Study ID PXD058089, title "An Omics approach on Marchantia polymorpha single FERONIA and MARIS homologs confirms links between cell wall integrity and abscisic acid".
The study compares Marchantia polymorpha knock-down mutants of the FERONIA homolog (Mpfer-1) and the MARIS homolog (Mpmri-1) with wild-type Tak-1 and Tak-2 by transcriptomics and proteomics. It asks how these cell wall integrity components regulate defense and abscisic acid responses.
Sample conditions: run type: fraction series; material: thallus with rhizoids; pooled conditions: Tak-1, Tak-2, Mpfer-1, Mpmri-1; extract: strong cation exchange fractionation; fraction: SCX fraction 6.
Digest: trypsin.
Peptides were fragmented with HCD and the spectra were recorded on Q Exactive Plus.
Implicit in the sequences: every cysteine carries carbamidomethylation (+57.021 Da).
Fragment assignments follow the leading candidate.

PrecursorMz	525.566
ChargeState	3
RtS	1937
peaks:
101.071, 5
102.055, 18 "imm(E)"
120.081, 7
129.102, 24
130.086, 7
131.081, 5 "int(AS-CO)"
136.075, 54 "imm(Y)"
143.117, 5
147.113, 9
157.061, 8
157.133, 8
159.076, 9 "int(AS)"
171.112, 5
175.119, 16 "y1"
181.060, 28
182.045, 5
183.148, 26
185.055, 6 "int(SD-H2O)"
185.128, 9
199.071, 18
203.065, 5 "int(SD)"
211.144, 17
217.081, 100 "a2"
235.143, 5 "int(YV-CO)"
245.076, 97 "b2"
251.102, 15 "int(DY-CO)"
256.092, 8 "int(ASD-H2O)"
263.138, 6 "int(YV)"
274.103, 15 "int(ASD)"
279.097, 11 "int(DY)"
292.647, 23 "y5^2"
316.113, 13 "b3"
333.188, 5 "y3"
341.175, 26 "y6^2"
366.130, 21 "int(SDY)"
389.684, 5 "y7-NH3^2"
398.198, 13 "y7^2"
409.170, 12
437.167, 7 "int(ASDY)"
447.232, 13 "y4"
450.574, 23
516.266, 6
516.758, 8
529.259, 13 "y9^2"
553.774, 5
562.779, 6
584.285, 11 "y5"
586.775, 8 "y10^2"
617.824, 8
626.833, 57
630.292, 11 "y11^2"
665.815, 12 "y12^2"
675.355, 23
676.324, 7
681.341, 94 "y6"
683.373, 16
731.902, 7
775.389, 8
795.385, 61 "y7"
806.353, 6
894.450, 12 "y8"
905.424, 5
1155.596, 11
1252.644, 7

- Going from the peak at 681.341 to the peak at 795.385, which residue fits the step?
  Gap: 114.044 | Match: asparagine (N) | Residue mass: 114.043

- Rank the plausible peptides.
  DEASDYVNPHNSAR
Reliability: 99%